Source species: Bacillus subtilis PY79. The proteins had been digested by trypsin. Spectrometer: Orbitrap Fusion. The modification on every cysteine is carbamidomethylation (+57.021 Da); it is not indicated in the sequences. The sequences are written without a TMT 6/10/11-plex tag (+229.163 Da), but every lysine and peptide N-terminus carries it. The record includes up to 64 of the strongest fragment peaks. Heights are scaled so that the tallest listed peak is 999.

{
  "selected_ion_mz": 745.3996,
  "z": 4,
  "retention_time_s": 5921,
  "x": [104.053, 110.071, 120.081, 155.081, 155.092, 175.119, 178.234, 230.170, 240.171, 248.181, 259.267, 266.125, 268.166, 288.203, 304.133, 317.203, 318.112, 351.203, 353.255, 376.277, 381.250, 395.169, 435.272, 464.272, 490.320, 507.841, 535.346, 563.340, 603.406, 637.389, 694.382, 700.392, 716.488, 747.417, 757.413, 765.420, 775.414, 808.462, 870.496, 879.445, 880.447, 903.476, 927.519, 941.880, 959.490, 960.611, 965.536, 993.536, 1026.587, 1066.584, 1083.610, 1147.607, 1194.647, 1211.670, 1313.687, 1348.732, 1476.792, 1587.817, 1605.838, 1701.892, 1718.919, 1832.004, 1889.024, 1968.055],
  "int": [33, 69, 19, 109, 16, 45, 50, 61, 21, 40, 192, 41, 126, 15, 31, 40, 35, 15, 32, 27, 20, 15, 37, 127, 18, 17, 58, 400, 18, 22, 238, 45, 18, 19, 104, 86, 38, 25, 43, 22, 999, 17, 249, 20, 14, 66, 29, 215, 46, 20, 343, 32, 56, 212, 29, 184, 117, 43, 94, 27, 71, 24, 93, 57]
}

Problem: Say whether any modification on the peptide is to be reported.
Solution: No, nothing to report.

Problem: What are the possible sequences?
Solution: SFVMADLPGLIEGAHQGVGLGHQFLR [probable]

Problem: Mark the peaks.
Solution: 104.053: immonium M | 110.071: immonium H | 120.081: immonium F | 155.081: PG internal | 175.119: y(1) | 230.170: tag ion | 266.125: HQ internal | 268.166: LPG internal | 288.203: y(2) | 317.203: b(1) | 318.112: MAD internal | 381.250: LPGL internal | 395.169: EGAH internal | 435.272: y(3) | 464.272: b(2) | 535.346: a(3) | 563.340: b(3) | 694.382: b(4) | 700.392: y(5) | 747.417: b(5)-H2O | 757.413: y(6) | 765.420: b(5) | 870.496: y(7) | 880.447: b(6) | 927.519: y(8) | 965.536: a(7) | 993.536: b(7) | 1026.587: y(9) | 1066.584: y(10)-NH3 | 1083.610: y(10) | 1147.607: b(9) | 1194.647: y(11)-NH3 | 1211.670: y(11) | 1348.732: y(12) | 1476.792: y(14) | 1587.817: y(15)-H2O | 1605.838: y(15) | 1701.892: y(16)-NH3 | 1718.919: y(16) | 1832.004: y(17) | 1889.024: y(18) | 1968.055: y(19)-H2O

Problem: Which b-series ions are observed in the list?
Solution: b1, b2, b3, b4, b5, b6, b7 and b9.

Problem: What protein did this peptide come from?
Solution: GTPase Obg (obg, P20964), residues 207 to 232.

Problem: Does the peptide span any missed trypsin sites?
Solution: Count: 0.

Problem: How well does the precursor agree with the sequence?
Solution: m/z calculated: 745.4023. Resulting error: -3.6 ppm.